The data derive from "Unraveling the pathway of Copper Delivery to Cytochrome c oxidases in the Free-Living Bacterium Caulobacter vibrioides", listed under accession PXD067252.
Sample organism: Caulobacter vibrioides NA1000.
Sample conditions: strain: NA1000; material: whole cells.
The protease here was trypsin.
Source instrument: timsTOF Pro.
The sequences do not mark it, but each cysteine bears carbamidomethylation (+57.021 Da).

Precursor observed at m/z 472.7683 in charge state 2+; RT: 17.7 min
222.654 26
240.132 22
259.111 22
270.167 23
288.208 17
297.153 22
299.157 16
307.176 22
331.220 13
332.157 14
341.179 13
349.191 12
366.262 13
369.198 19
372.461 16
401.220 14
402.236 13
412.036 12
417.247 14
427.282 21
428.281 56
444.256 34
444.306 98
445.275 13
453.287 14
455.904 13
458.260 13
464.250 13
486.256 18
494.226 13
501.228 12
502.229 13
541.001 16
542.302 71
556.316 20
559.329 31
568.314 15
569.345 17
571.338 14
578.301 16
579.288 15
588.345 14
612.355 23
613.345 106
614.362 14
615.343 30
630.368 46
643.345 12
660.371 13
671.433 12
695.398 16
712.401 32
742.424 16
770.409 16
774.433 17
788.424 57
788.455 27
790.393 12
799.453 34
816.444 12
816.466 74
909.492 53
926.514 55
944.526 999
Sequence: GASVADLRR (0.99)
Mods: none
Chemical formula: C38H69N15O13
Calculated mass: 943.5199 Da
Mass error: +2.2 ppm
Bonds covered: 7 of 8
From protein: Zinc-dependent metalloprotease, MMP subfamily 2 (CCNA_03467, A0A0H3CF07)
Position in protein: 570-578
Protein's organism: Caulobacter vibrioides
Peak identities: 331.22 [y2+], 444.31 [y3+], 559.33 [y4+], 630.37 [y5+], 816.47 [y7+], 444.26 [y8++], 501.23 [b6+], 770.41 [b8+], 427.28 [y3-NH3+], 542.30 [y4-NH3+], 612.36 [y5-H2O+], 613.35 [y5-NH3+], 307.18 [y5-NH3++], 712.40 [y6-NH3+], 297.15 [b4-H2O+], 742.42 [a8+], 464.25 [precursor-NH3++], 944.53 [precursor+]